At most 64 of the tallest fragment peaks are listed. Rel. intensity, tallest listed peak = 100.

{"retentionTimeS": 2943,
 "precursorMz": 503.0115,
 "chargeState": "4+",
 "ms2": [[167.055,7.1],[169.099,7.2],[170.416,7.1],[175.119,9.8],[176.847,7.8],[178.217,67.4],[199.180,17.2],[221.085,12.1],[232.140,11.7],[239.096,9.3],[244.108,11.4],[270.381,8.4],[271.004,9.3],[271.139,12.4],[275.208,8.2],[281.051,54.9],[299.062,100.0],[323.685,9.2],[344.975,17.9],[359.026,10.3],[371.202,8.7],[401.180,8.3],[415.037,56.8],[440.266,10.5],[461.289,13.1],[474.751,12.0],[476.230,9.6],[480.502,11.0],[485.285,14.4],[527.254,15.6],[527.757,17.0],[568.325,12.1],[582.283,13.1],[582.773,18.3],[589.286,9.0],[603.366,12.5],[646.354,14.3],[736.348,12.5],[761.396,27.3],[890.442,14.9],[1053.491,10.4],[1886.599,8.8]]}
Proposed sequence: KGWLTK(gg)QYEDGQWKK (confidence 98%)
Monoisotopic mass: 2008.0167 Da; Intensity explained: 25%; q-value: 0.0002; Protein: Myosin phosphatase Rho-interacting protein (MPRIP, Q6WCQ1); Order not shown by the fragments: K1-L4, T5-Q7, G11-Q12
Explained peaks:
- 275.208: y2
- 461.289: y3
- 323.685: y5^2
- 761.396: y6
- 890.442: y7
- 1053.491: y8
- 527.254: y8^2
- 485.285: b4
- 582.283: y9-18^2
- 582.773: y9-17^2
- 169.099: b2-17
- 568.325: b5-18
- 527.757: y8^2 iso1

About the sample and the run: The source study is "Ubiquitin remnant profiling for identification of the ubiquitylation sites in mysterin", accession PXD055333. Source organism: Homo sapiens. Recorded for this sample: strain: HEK293T; material: cells; genotype: mysterin ATPase mutant (K2426A/K2775A) overexpression; extract: K-ε-GG ubiquitin remnant peptide enrichment. The enzyme used for digestion was trypsin. Instrument: Orbitrap Fusion Lumos, HCD.